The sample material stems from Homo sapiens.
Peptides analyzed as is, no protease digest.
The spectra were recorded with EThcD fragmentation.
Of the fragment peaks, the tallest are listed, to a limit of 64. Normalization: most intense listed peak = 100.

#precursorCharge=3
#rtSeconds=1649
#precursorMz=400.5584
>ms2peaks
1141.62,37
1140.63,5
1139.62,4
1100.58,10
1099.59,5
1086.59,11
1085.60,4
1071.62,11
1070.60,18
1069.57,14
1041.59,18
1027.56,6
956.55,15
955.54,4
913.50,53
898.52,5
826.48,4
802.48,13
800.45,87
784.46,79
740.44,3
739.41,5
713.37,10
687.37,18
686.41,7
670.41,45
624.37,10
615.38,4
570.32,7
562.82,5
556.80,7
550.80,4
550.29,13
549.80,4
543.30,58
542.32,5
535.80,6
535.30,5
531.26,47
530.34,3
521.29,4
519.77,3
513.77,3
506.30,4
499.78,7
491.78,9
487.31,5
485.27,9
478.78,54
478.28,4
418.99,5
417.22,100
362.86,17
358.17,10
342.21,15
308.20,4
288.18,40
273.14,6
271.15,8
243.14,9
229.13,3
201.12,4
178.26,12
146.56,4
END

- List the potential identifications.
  {"NRENRIREL": "99%"}

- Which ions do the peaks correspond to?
  271.15 b_2; 288.18 c_2; 417.22 c_3; 478.78 c_7++; 531.26 c_4; 535.30 z_8++; 535.80 z_8++ M+1; 543.30 c_8++; 670.41 z_5; 687.37 c_5; 784.46 z_6; 800.45 c_6; 913.50 z_7; 955.54 c_7-H; 956.55 c_7